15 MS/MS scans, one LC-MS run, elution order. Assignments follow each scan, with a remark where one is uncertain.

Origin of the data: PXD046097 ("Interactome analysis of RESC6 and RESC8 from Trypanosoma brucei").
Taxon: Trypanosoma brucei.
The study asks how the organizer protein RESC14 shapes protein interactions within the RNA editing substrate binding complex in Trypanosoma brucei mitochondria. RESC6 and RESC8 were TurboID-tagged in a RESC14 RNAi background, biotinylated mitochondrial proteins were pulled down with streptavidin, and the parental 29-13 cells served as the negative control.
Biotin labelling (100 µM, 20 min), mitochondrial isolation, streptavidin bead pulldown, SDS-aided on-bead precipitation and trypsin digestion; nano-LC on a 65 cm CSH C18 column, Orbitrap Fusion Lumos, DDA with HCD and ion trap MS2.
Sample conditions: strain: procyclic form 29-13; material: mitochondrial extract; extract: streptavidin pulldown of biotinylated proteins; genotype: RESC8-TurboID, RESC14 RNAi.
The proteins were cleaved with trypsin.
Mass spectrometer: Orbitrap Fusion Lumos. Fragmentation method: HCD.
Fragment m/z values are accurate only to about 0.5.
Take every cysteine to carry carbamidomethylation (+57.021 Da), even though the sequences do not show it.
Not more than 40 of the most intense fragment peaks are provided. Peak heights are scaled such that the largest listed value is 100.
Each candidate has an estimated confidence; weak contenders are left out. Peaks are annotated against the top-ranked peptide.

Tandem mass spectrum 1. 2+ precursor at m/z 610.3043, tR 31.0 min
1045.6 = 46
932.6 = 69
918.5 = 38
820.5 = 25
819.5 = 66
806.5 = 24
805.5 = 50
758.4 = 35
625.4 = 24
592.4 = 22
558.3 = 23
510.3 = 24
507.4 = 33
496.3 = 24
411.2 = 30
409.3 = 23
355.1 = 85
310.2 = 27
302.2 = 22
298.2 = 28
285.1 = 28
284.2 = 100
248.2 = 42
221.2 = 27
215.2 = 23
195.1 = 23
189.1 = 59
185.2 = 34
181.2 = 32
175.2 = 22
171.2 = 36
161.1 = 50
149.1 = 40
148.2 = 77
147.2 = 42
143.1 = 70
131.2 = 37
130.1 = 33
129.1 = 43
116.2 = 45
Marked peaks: y1+ +R at 175.2 | y7+ at 918.5 | b2+ +GM at 189.1 | b3+ +L at 302.2 | b7+ at 819.5 | b9+ +PE at 1045.6 | b2-H2O+ at 171.2 | b3-H2O+ at 284.2 | a2+ at 161.1 | b7+ 13C at 820.5
Best hit: GMLWMVTPER, 90%
Mass error: +4.2 ppm; Protein match: DNA-directed DNA polymerase (Tb07.5F10.670, Q57UM9); Position in protein: 1251-1260

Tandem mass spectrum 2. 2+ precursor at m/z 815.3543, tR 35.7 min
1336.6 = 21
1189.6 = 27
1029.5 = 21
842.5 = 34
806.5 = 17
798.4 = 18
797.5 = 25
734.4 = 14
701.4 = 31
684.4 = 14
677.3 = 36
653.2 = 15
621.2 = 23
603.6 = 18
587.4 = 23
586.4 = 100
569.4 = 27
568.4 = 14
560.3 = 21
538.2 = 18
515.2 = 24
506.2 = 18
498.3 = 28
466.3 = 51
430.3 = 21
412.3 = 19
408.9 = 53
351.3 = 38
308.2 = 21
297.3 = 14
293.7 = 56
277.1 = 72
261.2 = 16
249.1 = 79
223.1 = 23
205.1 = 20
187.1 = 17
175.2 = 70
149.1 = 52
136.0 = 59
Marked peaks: y1+ +R at 175.2 | y5+ at 586.4 | y6+ +D at 701.4 | y6++ at 351.3 | y7++ +D at 408.9 | y8++ +D at 466.3 | y11++ +FCD at 677.3 | b2+ +YL at 277.1 | y4-NH3+ at 498.3 | y5-H2O+ at 568.4 | y5-NH3+ at 569.4 | y6-NH3+ at 684.4 | y9-NH3+ at 1029.5 | y11-NH3+ at 1336.6 | a2+ at 249.1 | p-H2O++ at 806.5 | y5+ 13C at 587.4
Best hit: YLFCDDDDAPSRR, 99%
Mass error: +3.1 ppm; Protein match: Uncharacterized protein (Tb07.5F10.840, Q57UM3); Position in protein: 400-412

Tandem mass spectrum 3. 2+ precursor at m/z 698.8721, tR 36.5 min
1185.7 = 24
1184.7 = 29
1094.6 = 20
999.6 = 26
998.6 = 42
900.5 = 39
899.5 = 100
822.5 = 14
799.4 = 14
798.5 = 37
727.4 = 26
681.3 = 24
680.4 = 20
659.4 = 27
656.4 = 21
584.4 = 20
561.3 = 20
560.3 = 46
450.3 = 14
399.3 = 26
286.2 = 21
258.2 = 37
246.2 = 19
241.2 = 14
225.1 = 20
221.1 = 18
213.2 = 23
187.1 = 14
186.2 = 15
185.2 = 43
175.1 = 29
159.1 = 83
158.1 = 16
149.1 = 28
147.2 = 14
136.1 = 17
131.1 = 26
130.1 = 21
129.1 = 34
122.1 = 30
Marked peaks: y1+ +R at 175.1 | y5+ at 656.4 | y6+ +A at 727.4 | y7+ +A at 798.5 | y8+ +T at 899.5 | y8++ at 450.3 | y9+ +V at 998.6 | y10+ +W at 1184.7 | b2+ +IV at 213.2 | b3+ +W at 399.3 | y1-NH3+ at 158.1 | y2-H2O+ at 286.2 | a2+ at 185.2 | immonium W at 159.1 | y7+ 13C at 799.4 | y8+ 13C at 900.5 | y9+ 13C at 999.6 | y10+ 13C at 1185.7
Best hit: IVWVTAASHQER, 99%
Mass error: +2.7 ppm; Protein match: Superoxide dismutase, putative (Tb06.4F7.290, Q586A1); Position in protein: 173-184

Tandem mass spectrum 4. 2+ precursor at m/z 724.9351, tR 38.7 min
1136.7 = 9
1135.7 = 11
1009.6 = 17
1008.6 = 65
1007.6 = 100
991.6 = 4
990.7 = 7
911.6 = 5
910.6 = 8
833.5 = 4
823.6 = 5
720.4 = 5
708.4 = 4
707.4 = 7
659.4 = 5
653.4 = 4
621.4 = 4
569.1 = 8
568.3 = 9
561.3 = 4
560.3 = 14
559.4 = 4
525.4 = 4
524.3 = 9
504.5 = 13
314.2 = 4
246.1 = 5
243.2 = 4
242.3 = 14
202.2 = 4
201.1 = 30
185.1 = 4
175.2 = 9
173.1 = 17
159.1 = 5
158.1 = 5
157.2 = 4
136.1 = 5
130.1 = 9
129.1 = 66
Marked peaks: y1+ +R at 175.2 | y4+ +HVL at 524.3 | y5+ +E at 653.4 | y7+ +VA at 823.6 | y8+ +S at 910.6 | y9+ +P at 1007.6 | y9++ at 504.5 | y10+ +K at 1135.7 | y10++ at 568.3 | b2+ +SL at 201.1 | b3+ +I at 314.2 | y1-H2O+ at 157.2 | y1-NH3+ at 158.1 | y9-NH3+ at 990.7 | y10-H2O++ at 559.4 | a2+ at 173.1 | y4+ 13C at 525.4 | y8+ 13C at 911.6 | y9-NH3+ 13C at 991.6 | y9+ 13C at 1008.6 | y10+ 13C at 1136.7
Best hit: SLIKPSVAEHVLR, 99%
Mass error: +3.1 ppm; Protein match: Endonuclease/exonuclease/phosphatase domain-containing protein (Tb09.160.2280, Q38FG5); Position in protein: 28-40

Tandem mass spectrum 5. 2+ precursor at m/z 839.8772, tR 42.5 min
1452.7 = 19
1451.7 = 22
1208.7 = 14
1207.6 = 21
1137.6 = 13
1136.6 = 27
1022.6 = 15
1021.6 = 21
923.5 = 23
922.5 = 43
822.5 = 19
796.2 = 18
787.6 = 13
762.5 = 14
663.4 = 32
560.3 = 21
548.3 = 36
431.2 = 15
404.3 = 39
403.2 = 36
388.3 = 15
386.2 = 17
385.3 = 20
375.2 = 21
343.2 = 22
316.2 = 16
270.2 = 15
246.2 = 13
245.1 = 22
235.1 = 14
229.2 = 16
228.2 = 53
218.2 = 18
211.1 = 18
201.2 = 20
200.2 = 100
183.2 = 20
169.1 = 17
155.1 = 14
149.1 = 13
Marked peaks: y2+ +AK at 218.2 | y4+ +GI at 388.3 | y5+ +C at 548.3 | y6+ +D at 663.4 | y7+ +V at 762.5 | y8+ +C at 922.5 | y9+ +V at 1021.6 | y10+ +D at 1136.6 | y11+ +A at 1207.6 | y13+ +DE at 1451.7 | b2+ +NL at 228.2 | b3+ +D at 343.2 | b2-NH3+ at 211.1 | a2+ at 200.2 | y8+ 13C at 923.5 | y9+ 13C at 1022.6 | y10+ 13C at 1137.6 | y11+ 13C at 1208.7 | y13+ 13C at 1452.7
Best hit: NLDEADVCVDCGIAK, 99%
Mass error: +3.6 ppm; Protein match: RanBP2-type domain-containing protein (Tb10.70.1120, Q38B22); Position in protein: 986-1000

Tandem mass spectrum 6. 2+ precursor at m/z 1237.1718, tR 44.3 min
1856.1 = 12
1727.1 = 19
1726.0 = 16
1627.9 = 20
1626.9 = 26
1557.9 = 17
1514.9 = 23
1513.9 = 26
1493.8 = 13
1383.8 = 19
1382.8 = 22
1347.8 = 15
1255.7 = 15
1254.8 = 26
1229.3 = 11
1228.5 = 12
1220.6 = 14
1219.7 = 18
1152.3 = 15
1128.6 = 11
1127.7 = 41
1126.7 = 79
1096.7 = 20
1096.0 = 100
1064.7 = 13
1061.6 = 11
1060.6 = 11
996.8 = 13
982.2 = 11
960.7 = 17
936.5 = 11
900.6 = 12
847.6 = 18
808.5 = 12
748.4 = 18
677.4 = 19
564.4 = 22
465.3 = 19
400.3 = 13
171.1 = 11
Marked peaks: y4+ at 400.3 | y10+ at 900.6 | y12+ +PE at 1126.7 | y13+ +K at 1254.8 | y14+ +Q at 1382.8 | y15+ +M at 1513.9 | y16+ +L at 1626.9 | y17+ +V at 1726.0 | y19++ +HE at 996.8 | y21++ +PT at 1096.0 | y22++ +I at 1152.3 | b2+ +AV at 171.1 | b7+ at 748.4 | b8+ +V at 847.6 | b9+ +L at 960.7 | b11+ +MQ at 1219.7 | b12+ +K at 1347.8 | p-H2O++ at 1228.5 | y12+ 13C at 1127.7 | b11+ 13C at 1220.6 | y13+ 13C at 1255.7 | y14+ 13C at 1383.8 | y15+ 13C at 1514.9 | y16+ 13C at 1627.9 | y17+ 13C at 1727.1
Best hit: AVIPTHEVLMQKPELAAGSTPGAR, 90%
Mass error: +5.3 ppm; Protein match: Uncharacterized protein (Tb09.211.3000, Q38DK6); Position in protein: 387-410

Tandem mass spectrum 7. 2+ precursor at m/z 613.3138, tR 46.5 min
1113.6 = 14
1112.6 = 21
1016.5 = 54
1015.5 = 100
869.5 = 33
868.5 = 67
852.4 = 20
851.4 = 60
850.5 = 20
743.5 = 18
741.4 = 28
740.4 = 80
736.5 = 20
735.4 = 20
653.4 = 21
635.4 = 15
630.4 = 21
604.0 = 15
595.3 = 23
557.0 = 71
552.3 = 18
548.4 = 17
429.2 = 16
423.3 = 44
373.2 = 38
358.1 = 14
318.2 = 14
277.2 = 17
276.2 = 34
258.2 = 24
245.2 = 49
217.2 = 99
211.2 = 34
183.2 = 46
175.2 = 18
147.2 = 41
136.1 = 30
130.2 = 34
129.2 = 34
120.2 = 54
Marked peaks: y1+ +K at 147.2 | y2+ +E at 276.2 | y3+ +F at 423.3 | y4+ +E at 552.3 | y5+ +T at 653.4 | y6+ +S at 740.4 | y7+ +Q at 868.5 | y8+ +F at 1015.5 | y9+ +P at 1112.6 | y9++ at 557.0 | b2+ +LP at 211.2 | b3+ +F at 358.1 | y1-H2O+ at 129.2 | y2-H2O+ at 258.2 | y5-H2O+ at 635.4 | y5-H2O++ at 318.2 | y7-H2O+ at 850.5 | a2+ at 183.2 | immonium F at 120.2 | y6+ 13C at 741.4 | y7+ 13C at 869.5 | y8+ 13C at 1016.5 | y9+ 13C at 1113.6
Best hit: LPFQSTEFEK, 99%
Mass error: +8.5 ppm; Protein match: LysM domain-containing protein (Tb05.45E22.300, Q57Z45); Position in protein: 405-414

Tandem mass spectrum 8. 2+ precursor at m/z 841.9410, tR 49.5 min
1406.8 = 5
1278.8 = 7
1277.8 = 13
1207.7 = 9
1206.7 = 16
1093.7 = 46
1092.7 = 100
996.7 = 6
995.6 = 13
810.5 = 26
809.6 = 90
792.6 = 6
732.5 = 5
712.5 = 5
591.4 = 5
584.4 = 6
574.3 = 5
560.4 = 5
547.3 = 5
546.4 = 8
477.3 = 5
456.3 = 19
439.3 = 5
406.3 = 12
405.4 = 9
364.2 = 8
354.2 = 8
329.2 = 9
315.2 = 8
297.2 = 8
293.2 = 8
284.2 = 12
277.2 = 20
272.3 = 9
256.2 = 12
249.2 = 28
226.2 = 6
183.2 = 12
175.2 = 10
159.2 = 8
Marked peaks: y1+ +R at 175.2 | y4+ +PLA at 456.3 | y5+ +Q at 584.4 | y6+ +Q at 712.5 | y7+ +P at 809.6 | y7++ at 405.4 | y8+ +W at 995.6 | y9+ +P at 1092.7 | y10+ +N at 1206.7 | y11+ +A at 1277.8 | y12+ +E at 1406.8 | b2+ +LY at 277.2 | b3+ +E at 406.3 | b4+ +A at 477.3 | b5+ +N at 591.4 | y4-NH3+ at 439.3 | y7-NH3+ at 792.6 | b5-NH3+ at 574.3 | a2+ at 249.2 | immonium W at 159.2 | y7+ 13C at 810.5 | y8+ 13C at 996.7 | y9+ 13C at 1093.7 | y10+ 13C at 1207.7 | y11+ 13C at 1278.8
Best hit: LYEANPWPQQPLAR, 99%
Mass error: +5.8 ppm; Protein match: Uncharacterized protein (Tb09.160.0470, Q38FZ3); Position in protein: 479-492

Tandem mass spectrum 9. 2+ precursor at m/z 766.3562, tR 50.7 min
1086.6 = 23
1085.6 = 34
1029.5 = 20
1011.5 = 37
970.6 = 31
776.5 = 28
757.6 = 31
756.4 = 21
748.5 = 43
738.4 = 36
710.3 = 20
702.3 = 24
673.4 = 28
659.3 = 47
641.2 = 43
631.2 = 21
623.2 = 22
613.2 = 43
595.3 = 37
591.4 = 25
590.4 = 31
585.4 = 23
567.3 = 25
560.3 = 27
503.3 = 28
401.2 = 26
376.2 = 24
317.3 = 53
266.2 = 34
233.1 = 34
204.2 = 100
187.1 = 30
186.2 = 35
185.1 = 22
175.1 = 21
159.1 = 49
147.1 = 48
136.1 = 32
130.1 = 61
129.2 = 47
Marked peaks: y1+ +K at 147.1 | y2+ +G at 204.2 | y3+ +L at 317.3 | y4+ +W at 503.3 | y5+ +S at 590.4 | y6+ +W at 776.5 | y8+ +GH at 970.6 | y9+ +D at 1085.6 | y11++ +PY at 673.4 | y12++ +G at 702.3 | b7+ at 756.4 | b9+ +WS at 1029.5 | y1-H2O+ at 129.2 | y2-H2O+ at 186.2 | b3-H2O+ at 266.2 | b9-H2O+ at 1011.5 | p-H2O++ at 757.6 | immonium Y at 136.1 | y9+ 13C at 1086.6
Best hit: EGPYDGHWSWLGK, 99%
Mass error: +5.7 ppm; Protein match: Complex 1 LYR protein domain-containing protein (Tb10.61.1790, Q388C0); Position in protein: 303-315

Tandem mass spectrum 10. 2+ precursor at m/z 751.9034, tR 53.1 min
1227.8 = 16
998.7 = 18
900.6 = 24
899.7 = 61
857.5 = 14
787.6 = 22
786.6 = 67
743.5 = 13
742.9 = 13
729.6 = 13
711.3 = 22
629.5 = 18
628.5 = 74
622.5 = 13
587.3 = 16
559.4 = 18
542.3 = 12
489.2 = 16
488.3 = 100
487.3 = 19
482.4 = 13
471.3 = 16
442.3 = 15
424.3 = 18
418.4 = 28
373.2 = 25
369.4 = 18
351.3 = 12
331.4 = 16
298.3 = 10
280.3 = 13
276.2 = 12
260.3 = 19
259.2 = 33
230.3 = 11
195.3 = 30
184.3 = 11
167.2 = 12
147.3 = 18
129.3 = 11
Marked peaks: y1+ +K at 147.3 | y2+ +L at 260.3 | y3+ +A at 331.4 | y4+ +S at 418.4 | y6+ +PL at 628.5 | y7+ +T at 729.6 | y8+ +G at 786.6 | y9+ +L at 899.7 | y10+ +V at 998.7 | y12+ +ND at 1227.8 | b2+ +QM(+15.99) at 276.2 | b2-NH3+ at 259.2 | b3-NH3+ at 373.2 | b4-H2O+ at 487.3 | b4-NH3+ at 488.3 | b5-NH3+ at 587.3 | b8-H2O+ at 857.5 | p-H2O++ at 742.9 | b4-NH3+ 13C at 489.2 | y6+ 13C at 629.5 | y8+ 13C at 787.6 | y9+ 13C at 900.6
Best hit: QM(+15.99)NDVLGTPLSALK, 99%
Mass error: +7.5 ppm; Protein match: Reiske iron-sulfur protein, mitochondrial (Tb09.211.4700, Q38D40); Position in protein: 203-216

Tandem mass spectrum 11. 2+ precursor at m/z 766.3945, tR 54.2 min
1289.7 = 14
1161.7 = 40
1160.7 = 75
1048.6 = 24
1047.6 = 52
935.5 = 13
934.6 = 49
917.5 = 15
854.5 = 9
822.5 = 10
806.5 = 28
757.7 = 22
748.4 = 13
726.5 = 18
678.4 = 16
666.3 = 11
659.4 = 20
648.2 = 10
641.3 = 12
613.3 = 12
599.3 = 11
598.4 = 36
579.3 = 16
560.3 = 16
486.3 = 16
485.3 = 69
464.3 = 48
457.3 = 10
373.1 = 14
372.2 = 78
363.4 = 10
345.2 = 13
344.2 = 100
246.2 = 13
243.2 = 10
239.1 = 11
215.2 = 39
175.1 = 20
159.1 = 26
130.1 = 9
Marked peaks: y1+ +R at 175.1 | y4+ +VPN at 485.3 | y5+ +L at 598.4 | y6+ +Q at 726.5 | b7+ at 806.5 | b8+ +Q at 934.6 | b9+ +L at 1047.6 | b5-NH3+ at 560.3 | b8-NH3+ at 917.5 | p-H2O++ at 757.7 | y4+ 13C at 486.3 | y5+ 13C at 599.3 | b8+ 13C at 935.5 | b9+ 13C at 1048.6
Best hit: M(+15.99)QPFGQTQLVPNR, 65% / GVGRSRIGAGEGMER, 15%
More than one sequence is compatible with the scan.

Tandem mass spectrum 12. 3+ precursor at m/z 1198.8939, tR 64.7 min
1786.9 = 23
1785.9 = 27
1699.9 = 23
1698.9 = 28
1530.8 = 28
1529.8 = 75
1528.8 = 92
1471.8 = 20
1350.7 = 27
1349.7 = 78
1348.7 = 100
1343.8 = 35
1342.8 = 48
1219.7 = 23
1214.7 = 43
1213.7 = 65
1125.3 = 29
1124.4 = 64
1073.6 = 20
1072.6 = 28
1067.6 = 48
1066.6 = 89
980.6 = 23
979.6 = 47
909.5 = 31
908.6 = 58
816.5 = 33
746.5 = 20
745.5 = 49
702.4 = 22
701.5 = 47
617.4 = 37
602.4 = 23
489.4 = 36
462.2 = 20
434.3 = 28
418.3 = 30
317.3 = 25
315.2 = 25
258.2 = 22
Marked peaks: y3+ +AAR at 317.3 | y4+ +T at 418.3 | y6+ +QA at 617.4 | y7+ +Q at 745.5 | y8+ +Y at 908.6 | y9+ +A at 979.6 | y10+ +S at 1066.6 | y11+ +F at 1213.7 | y12+ +E at 1342.8 | y13+ +E at 1471.8 | y14+ +G at 1528.8 | y16+ +GL at 1698.9 | y17+ +S at 1785.9 | y21++ at 1124.4 | b6+ at 602.4 | b7+ +V at 701.5 | b8+ +D at 816.5 | b10+ +QQ at 1072.6 | b11+ +F at 1219.7 | b12+ +E at 1348.7 | y5+ or b5+ at 489.4 | b7+ 13C at 702.4 | y7+ 13C at 746.5 | y8+ 13C at 909.5 | y9+ 13C at 980.6 | y10+ 13C at 1067.6 | b10+ 13C at 1073.6 | y11+ 13C at 1214.7 | y12+ 13C at 1343.8 | b12+ 13C at 1349.7 | y14+ 13C at 1529.8 | y16+ 13C at 1699.9 | y17+ 13C at 1786.9
Best hit: KGDTSLVDQQFEPCGFSGLGEEFSAYQQATAAR, 99%
Mass error: +6.4 ppm; Protein match: GTP-binding protein, putative (Tb10.6k15.3230, Q38AM0); Position in protein: 408-440

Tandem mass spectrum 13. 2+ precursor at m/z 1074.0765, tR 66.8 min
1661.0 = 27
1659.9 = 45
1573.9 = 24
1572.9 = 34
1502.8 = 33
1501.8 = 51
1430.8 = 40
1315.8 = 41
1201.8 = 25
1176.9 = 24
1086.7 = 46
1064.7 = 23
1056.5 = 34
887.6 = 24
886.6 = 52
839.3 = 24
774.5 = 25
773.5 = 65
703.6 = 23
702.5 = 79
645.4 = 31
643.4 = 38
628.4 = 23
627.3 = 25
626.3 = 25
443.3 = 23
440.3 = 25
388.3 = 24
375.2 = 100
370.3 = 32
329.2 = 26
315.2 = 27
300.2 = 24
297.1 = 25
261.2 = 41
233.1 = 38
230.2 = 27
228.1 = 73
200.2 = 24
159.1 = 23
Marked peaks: y3+ +QLK at 388.3 | y6+ +GSI at 645.4 | y7+ +G at 702.5 | y8+ +A at 773.5 | y9+ +L at 886.6 | y11+ +SL at 1086.7 | y12+ +D at 1201.8 | y13+ +N at 1315.8 | y14+ +D at 1430.8 | y15+ +A at 1501.8 | y16+ +A at 1572.9 | y17+ +S at 1659.9 | b2+ +FL at 261.2 | b3+ +N at 375.2 | y3-H2O+ at 370.3 | a2+ at 233.1 | y7+ 13C at 703.6 | y8+ 13C at 774.5 | y9+ 13C at 887.6 | y16+ 13C at 1573.9 | y17+ 13C at 1661.0
Best hit: FLNLSAADNDSLLAGGSIQLK, 99%
Mass error: +5.3 ppm; Protein match: NAD-specific glutamate dehydrogenase (Tb09.160.4310, Q38EX6); Position in protein: 763-783

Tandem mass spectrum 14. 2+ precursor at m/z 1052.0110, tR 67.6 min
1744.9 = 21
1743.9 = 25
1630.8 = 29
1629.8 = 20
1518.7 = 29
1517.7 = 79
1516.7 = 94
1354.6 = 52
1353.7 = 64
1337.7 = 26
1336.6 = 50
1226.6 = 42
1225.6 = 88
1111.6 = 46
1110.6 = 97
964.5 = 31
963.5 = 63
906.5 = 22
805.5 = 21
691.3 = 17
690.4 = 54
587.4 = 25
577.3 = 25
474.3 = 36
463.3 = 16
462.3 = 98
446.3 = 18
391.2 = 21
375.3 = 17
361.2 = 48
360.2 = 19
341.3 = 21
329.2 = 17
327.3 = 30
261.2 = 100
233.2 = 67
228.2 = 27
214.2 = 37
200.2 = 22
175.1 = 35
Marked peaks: y1+ +R at 175.1 | y3+ +AE at 375.3 | y4+ +S at 462.3 | y5+ +D at 577.3 | y6+ +I at 690.4 | y7+ +D at 805.5 | y8+ +T at 906.5 | y9+ +G at 963.5 | y10+ +F at 1110.6 | y11+ +D at 1225.6 | y12+ +Q at 1353.7 | y13+ +Y at 1516.7 | y14+ +L at 1629.8 | y15+ +N at 1743.9 | b2+ +IF at 261.2 | b3+ +V at 360.2 | b4+ +N at 474.3 | b5+ +L at 587.4 | y12-NH3+ at 1336.6 | a2+ at 233.2 | a4+ at 446.3 | y4+ 13C at 463.3 | y6+ 13C at 691.3 | y9+ 13C at 964.5 | y10+ 13C at 1111.6 | y11+ 13C at 1226.6 | y12-NH3+ 13C at 1337.7 | y12+ 13C at 1354.6 | y13+ 13C at 1517.7 | y15+ 13C at 1744.9
Best hit: IFVNLYQDFGTDIDSAER, 99%
Mass error: +5.6 ppm

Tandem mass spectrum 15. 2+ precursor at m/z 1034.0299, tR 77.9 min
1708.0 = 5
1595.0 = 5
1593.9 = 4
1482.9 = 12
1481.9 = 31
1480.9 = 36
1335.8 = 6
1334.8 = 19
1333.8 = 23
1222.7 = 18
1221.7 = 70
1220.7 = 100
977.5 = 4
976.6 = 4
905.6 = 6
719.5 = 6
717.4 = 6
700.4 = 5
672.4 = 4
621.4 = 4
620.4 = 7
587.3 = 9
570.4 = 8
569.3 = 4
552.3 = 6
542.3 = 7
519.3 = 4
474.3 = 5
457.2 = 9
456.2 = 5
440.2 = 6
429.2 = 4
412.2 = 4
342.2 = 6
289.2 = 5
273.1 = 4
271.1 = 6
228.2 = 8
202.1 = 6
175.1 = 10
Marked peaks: y1+ +R at 175.1 | y5+ at 519.3 | y6+ +T at 620.4 | y7+ +V at 719.5 | y9+ +SV at 905.6 | y10+ +A at 976.6 | y12+ +PF at 1220.7 | y13+ +L at 1333.8 | y14+ +F at 1480.9 | y15+ +I at 1593.9 | y16+ +N at 1708.0 | b2+ +SN at 202.1 | b3+ +S at 289.2 | b5+ +AN at 474.3 | b6+ +I at 587.3 | y2-NH3+ at 273.1 | b3-H2O+ at 271.1 | b4-H2O+ at 342.2 | b5-H2O+ at 456.2 | b5-NH3+ at 457.2 | b6-H2O+ at 569.3 | b6-NH3+ at 570.4 | b7-NH3+ at 717.4 | y12+ 13C at 1221.7 | y13+ 13C at 1334.8 | y14+ 13C at 1481.9 | y15+ 13C at 1595.0
Best hit: SNSANIFLPFASVVTGTADR, 99%
Mass error: +1.0 ppm; Protein match: RNA-editing complex protein MP81 (25N14.30, Q586L9); Position in protein: 336-355